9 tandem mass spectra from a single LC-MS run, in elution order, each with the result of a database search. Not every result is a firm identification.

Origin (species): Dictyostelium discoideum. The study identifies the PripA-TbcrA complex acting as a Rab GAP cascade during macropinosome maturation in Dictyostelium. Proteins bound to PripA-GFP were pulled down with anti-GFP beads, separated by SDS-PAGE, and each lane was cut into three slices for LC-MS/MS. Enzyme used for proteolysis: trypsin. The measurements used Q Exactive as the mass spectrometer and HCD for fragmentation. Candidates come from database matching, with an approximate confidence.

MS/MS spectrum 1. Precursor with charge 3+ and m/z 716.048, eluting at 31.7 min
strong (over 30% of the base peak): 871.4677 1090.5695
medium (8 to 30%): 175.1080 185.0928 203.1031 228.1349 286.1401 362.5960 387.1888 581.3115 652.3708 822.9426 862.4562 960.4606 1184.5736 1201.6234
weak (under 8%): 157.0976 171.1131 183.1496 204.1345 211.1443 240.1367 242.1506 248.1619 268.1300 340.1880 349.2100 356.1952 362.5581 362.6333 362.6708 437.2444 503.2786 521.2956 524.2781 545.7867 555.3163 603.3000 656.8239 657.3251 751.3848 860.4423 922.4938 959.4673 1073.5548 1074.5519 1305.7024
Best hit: TTTTPPLESKPIETETATTK
Confidence: 90%
Mods: none | Backbone bonds with an ion: 9 of 19 | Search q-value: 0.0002
Peak annotations: 175.1080 y3++, 183.1496 internal PL-CO, 185.0928 b2-H2O, 203.1031 b2, 211.1443 internal PL, 248.1619 y2, 286.1401 b3-H2O, 340.1880 internal PLE, 349.2100 y3, 387.1888 b4-H2O, 437.2444 internal PPLE, 521.2956 y5, 524.2781 internal PPLES, 545.7867 y10++, 555.3163 internal PLESK, 652.3708 internal PPLESK, 751.3848 y7, 822.9426 y15++, 862.4562 y16-H2O++, 871.4677 y16++, 1090.5695 y10, 1305.7024 y12

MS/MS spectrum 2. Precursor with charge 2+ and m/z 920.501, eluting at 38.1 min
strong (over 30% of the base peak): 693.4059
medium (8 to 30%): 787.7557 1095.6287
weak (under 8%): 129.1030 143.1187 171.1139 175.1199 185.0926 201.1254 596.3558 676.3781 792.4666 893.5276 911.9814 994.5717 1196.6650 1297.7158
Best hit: GLSPSTTTTTTVPPPVQR
Confidence: 99%
Mods: none | Backbone bonds with an ion: 10 of 17 | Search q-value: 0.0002
Peak annotations: 143.1187 a2, 171.1139 b2, 175.1199 y1, 185.0926 internal SP, 201.1254 internal LS, 596.3558 y5, 676.3781 y6-NH3, 693.4059 y6, 792.4666 y7, 893.5276 y8, 911.9814 prec-NH3++, 994.5717 y9, 1095.6287 y10, 1196.6650 y11, 1297.7158 y12

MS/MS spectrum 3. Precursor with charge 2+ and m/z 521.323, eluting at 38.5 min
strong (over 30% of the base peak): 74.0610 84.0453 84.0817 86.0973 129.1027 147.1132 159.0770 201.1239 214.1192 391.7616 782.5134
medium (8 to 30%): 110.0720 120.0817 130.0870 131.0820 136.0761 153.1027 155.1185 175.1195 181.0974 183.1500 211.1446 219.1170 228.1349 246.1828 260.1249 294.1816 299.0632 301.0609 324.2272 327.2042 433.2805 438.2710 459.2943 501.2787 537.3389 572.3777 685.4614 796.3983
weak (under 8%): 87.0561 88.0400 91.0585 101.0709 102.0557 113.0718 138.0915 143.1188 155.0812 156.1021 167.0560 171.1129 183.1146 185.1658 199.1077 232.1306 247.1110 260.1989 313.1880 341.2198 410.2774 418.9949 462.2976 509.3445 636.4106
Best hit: TGTPLINVVK
Confidence: 99%
Mods: none | Backbone bonds with an ion: 7 of 9 | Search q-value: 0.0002
Peak annotations: 74.0610 a1, 84.0817 imm K-NH3, 86.0973 imm L/I, 87.0561 imm N, 129.1027 y1-H2O, 130.0870 y1-NH3, 131.0820 a2, 147.1132 y1, 159.0770 b2, 171.1129 internal TP-CO, 181.0974 internal TP-H2O, 183.1500 internal PL-CO, 199.1077 internal TP, 211.1446 internal PL, 214.1192 internal NV, 228.1349 internal IN, 232.1306 a3, 246.1828 y2, 260.1249 b3, 313.1880 internal NVV, 324.2272 internal PLI, 327.2042 internal INV, 341.2198 internal LIN, 391.7616 y7++, 433.2805 y8-H2O++, 438.2710 internal PLIN, 459.2943 y4, 537.3389 internal PLINV, 572.3777 y5, 636.4106 internal PLINVV, 685.4614 y6, 782.5134 y7

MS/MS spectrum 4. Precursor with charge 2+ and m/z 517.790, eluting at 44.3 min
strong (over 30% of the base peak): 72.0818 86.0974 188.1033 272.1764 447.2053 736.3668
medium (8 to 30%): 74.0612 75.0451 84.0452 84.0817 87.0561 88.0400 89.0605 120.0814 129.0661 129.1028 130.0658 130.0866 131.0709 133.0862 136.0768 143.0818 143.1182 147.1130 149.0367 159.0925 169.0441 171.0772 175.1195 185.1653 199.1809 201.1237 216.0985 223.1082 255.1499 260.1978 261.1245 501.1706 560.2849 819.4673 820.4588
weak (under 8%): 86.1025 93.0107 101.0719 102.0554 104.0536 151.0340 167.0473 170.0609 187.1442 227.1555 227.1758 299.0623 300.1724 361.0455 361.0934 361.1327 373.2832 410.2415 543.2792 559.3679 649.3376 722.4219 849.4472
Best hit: NTPYWIIK
Confidence: 99%
Mods: none | Backbone bonds with an ion: 6 of 7 | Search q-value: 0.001
Peak annotations: 74.0612 imm T, 84.0817 imm K-NH3, 86.0974 imm L/I, 87.0561 a1, 129.1028 y1-H2O, 130.0866 y1-NH3, 136.0768 imm Y, 147.1130 y1, 159.0925 imm W, 188.1033 a2, 216.0985 b2, 260.1978 y2, 373.2832 y3, 410.2415 y6++, 447.2053 internal PYW, 559.3679 y4, 560.2849 internal PYWI, 722.4219 y5, 819.4673 y6

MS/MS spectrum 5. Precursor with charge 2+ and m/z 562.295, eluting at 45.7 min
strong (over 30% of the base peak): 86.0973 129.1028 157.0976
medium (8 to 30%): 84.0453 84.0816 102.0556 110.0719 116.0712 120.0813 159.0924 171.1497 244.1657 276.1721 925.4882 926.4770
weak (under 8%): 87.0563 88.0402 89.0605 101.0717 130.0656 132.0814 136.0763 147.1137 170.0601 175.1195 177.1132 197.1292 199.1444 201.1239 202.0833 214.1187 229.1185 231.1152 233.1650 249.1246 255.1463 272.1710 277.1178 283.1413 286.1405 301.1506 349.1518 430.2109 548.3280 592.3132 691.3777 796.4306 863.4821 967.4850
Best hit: GVEFVNSFKP
Confidence: 99%
Mods: none | Backbone bonds with an ion: 6 of 9 | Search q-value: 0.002
Peak annotations: 84.0453 imm E-H2O, 84.0816 imm K-NH3, 87.0563 imm N, 102.0556 imm E, 116.0712 y1, 120.0813 imm F, 129.1028 a2, 157.0976 b2, 201.1239 internal VE-CO, 202.0833 internal NS, 214.1187 internal VN, 229.1185 internal VE, 244.1657 y2, 249.1246 internal EF-CO, 276.1721 internal FK, 277.1178 internal EF, 283.1413 internal VNS-H2O, 286.1405 b3, 301.1506 internal VNS, 349.1518 internal NSF, 592.3132 y5, 691.3777 y6, 967.4850 y8

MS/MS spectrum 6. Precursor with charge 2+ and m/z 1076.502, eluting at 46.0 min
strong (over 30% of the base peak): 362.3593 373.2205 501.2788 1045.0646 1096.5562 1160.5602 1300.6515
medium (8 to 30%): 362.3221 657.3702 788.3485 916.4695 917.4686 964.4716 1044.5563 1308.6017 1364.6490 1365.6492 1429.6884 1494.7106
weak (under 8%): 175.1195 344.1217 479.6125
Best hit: ITGGNDTEGFPM[Oxidation]MQGVGAPTR
Confidence: 75%
Competing matches: ITGGNDTEGFPMM[Oxidation]QGVGAPTR - 15%
The peaks do not settle the modification site.
Peak annotations (top candidate): 175.1195 y1, 344.1217 internal GGND, 373.2205 y3, 501.2788 y5, 657.3702 y7, 788.3485 b8, 916.4695 y9, 1096.5562 y11-CH4SO, 1160.5602 y11, 1300.6515 y13-CH4SO, 1364.6490 y13, 1429.6884 y14-CH4SO

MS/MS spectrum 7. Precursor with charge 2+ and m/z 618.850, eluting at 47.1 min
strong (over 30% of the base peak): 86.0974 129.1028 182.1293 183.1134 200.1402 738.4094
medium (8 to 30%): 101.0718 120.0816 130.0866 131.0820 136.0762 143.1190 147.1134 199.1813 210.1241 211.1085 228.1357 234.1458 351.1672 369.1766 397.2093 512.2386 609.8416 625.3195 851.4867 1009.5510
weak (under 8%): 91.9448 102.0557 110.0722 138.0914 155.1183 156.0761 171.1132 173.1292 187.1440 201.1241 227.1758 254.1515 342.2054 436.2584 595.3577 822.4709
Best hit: QVGTILLDYSK
Confidence: 99%
Mods: none | Backbone bonds with an ion: 8 of 10 | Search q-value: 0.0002
Peak annotations: 86.0974 imm L/I, 101.0718 a1, 129.1028 y1-H2O, 130.0866 y1-NH3, 136.0762 imm Y, 147.1134 y1, 199.1813 internal IL-CO, 200.1402 a2, 210.1241 b2-H2O, 211.1085 b2-NH3, 227.1758 internal IL, 228.1357 b2, 234.1458 y2, 342.2054 internal LLD, 369.1766 b4-NH3, 397.2093 y3, 512.2386 y4, 609.8416 prec-H2O++, 625.3195 y5, 738.4094 y6, 822.4709 b8-H2O, 851.4867 y7, 1009.5510 y9

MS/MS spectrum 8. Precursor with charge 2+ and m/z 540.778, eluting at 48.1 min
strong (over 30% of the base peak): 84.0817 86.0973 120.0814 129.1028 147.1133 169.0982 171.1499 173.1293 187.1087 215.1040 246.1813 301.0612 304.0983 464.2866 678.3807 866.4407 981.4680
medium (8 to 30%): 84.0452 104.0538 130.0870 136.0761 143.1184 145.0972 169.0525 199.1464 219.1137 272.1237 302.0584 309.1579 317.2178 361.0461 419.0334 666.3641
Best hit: VDGMDVFAVK
Confidence: 99%
Mods: none | Backbone bonds with an ion: 8 of 9 | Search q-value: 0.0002
Peak annotations: 84.0817 imm K-NH3, 104.0538 imm M, 120.0814 imm F, 129.1028 y1-H2O, 130.0870 y1-NH3, 147.1133 y1, 187.1087 a2, 215.1040 b2, 219.1137 internal FA, 246.1813 y2, 272.1237 b3, 304.0983 internal DGM, 317.2178 y3, 464.2866 y4, 678.3807 y6, 866.4407 y8, 981.4680 y9

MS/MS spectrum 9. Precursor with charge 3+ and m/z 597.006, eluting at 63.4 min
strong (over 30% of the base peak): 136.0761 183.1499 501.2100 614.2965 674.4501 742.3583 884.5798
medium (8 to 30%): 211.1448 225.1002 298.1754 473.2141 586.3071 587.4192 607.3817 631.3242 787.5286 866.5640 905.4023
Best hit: HSEFIQYPISLLTIK
Confidence: 99%
Mods: none | Backbone bonds with an ion: 8 of 14 | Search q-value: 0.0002
Peak annotations: 136.0761 imm Y, 183.1499 internal PI-CO, 211.1448 internal PI, 225.1002 b2, 298.1754 internal PIS, 473.2141 a4, 501.2100 b4, 587.4192 y5, 614.2965 b5, 674.4501 y6, 742.3583 b6, 787.5286 y7, 866.5640 y8-H2O, 884.5798 y8, 905.4023 b7